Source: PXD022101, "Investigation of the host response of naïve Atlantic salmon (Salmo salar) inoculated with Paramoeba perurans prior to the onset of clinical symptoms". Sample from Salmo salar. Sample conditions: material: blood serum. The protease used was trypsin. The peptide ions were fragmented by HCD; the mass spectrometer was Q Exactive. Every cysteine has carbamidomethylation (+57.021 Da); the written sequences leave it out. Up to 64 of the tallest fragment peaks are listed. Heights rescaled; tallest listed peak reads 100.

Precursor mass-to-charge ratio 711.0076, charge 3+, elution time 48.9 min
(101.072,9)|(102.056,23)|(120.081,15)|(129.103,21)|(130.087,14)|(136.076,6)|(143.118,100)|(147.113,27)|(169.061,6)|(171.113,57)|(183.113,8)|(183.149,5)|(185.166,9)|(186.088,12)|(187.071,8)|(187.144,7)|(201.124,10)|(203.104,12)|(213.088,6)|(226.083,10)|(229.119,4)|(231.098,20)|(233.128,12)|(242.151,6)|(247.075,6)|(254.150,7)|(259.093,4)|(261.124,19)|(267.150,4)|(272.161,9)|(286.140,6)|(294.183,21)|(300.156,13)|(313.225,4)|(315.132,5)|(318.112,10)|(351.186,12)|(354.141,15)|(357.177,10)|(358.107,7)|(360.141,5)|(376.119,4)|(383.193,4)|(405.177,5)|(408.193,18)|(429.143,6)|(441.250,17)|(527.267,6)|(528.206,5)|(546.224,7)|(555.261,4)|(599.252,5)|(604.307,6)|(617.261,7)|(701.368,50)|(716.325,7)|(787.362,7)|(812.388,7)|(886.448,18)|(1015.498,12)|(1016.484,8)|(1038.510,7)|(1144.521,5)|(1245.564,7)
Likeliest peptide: GLEMDAVAVTEEGQPYFFK (99%)
PTMs: none; Elemental formula: C97H143N21O31S; Calculated mass: 2129.9980 Da; Error: +1.4 ppm; Intensity explained: 87%; Bond coverage: 15 of 18; From protein: Hemopexin (hpxa, A0A1S3PQV6); Organism: Salmo salar; Measured neutral mass: 2130.001 Da; Stretches of unproven order: G1-L2, M4-D5, G13-Q14
Interpreted peaks:
(101.072,9) "immonium Q"|(102.056,23) "immonium E"|(120.081,15) "immonium F"|(129.103,21) "y1-H2O+"|(130.087,14) "y1-NH3+"|(136.076,6) "immonium Y"|(143.118,100) "a2+"|(147.113,27) "y1+"|(169.061,6) "none"|(171.113,57) "b2+"|(183.113,8) "int VT-H2O"|(183.149,5) "none"|(185.166,9) "none"|(186.088,12) "int GQ"|(187.071,8) "int DA"|(187.144,7) "none"|(201.124,10) "int VT"|(203.104,12) "int TE-CO"|(213.088,6) "int TE-H2O"|(226.083,10) "none"|(229.119,4) "none"|(231.098,20) "int TE"|(233.128,12) "int PY-CO"|(242.151,6) "int AVA"|(247.075,6) "int MD"|(254.150,7) "none"|(259.093,4) "int EE"|(261.124,19) "int PY"|(267.150,4) "none"|(272.161,9) "a3+"|(286.140,6) "int DAV"|(294.183,21) "y2+"|(300.156,13) "b3+"|(313.225,4) "none"|(315.132,5) "int EGQ"|(318.112,10) "int MDA"|(351.186,12) "y5++"|(354.141,15) "none"|(357.177,10) "int DAVA"|(358.107,7) "int EMD-H2O"|(360.141,5) "int TEE"|(376.119,4) "int EMD"|(383.193,4) "none"|(405.177,5) "none"|(408.193,18) "int PYF"|(429.143,6) "none"|(441.250,17) "y3+"|(527.267,6) "none"|(528.206,5) "b5-H2O+"|(546.224,7) "b5+"|(555.261,4) "int PYFF"|(599.252,5) "b6-H2O+"|(604.307,6) "y4+"|(617.261,7) "b6+"|(701.368,50) "y5+"|(716.325,7) "b7+"|(787.362,7) "b8+"|(812.388,7) "y6-NH3+"|(886.448,18) "b9+"|(1015.498,12) "y8+"|(1016.484,8) "none"|(1038.510,7) "none"|(1144.521,5) "y9+"|(1245.564,7) "b12+"